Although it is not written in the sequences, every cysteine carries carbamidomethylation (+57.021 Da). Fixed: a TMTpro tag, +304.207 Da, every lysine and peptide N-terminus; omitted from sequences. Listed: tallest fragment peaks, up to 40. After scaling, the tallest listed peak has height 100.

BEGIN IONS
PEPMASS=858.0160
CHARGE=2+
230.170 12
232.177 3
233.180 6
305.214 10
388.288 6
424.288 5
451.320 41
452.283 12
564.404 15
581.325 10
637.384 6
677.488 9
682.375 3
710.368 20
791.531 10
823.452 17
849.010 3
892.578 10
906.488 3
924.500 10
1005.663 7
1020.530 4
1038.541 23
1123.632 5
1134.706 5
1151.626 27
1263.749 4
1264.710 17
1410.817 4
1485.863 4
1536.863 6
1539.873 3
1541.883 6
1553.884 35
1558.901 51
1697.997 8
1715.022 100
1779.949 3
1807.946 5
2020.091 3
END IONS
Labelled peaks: y1 +K (451.320); y2 +I (564.404); y3 +L (677.488); y4 +N (791.531); y5 +T (892.578); y6 +L (1005.663); y7 +E (1134.706); y8 +E (1263.749); b1 +F (452.283); b2 +E (581.325); b3 +E (710.368); b4 +L (823.452); b5 +T (924.500); b6 +N (1038.541); b7 +L (1151.626); b8 +I (1264.710); b5-H2O (906.488); b6-H2O (1020.530); a1 (424.288); a3 (682.375); a7 (1123.632); p-H2O^2+ (849.010); p (1715.022); whole tag (305.214)
Possible identities: {"FEELTNLIK": "99%"}
Mods: only the fixed ones | Molecular formula: C67[13C]14H133N13[15N]4O22 | Error: +0.7 ppm | Intensity explained: 70% | Backbone bonds with an ion: 8 of 8 | Organism: Python bivittatus | Neutral mass: 1714.017 Da | Order not shown by the fragments: none

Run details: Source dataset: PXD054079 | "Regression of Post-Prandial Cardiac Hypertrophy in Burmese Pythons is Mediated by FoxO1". The sample under study is from Python bivittatus. Sample details: material: heart ventricle tissue; mixed: pooled feeding timepoints (TMT multiplex). Digested with trypsin. For these measurements the instrument was Q Exactive HF-X. The software merged each recognised isotope cluster into one peak at charge 1.